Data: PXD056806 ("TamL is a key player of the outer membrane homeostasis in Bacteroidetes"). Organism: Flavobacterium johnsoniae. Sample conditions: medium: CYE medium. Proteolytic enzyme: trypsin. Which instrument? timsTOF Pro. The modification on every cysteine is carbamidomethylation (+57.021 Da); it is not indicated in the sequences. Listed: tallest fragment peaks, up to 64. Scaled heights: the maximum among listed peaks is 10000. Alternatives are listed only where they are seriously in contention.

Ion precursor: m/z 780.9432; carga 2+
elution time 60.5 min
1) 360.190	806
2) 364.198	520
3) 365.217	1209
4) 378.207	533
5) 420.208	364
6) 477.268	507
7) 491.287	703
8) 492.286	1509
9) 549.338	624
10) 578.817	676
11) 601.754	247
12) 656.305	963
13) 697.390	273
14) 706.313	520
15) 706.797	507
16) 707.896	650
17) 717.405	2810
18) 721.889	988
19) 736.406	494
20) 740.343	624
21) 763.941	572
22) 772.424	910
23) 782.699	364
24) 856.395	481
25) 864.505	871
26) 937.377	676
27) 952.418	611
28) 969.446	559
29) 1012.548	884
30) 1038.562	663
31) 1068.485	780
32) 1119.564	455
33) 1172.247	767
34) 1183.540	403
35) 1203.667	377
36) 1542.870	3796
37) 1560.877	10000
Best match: KPDVKEPFAALAFK
Conf.: 0.90
Molecular formula: C75H117N17O19; Monoisotopic mass: 1559.8712 Da; Precursor mass error: +0.4 ppm; Intensity explained: 41%; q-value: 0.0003
Peak labels: 1560.877 precursor; 365.217 y3; 772.424 precursor-17^2+; 1012.548 b9; 864.505 y8; 707.896 b13^2+; 549.338 y5; 1203.667 y11-17; 697.390 b6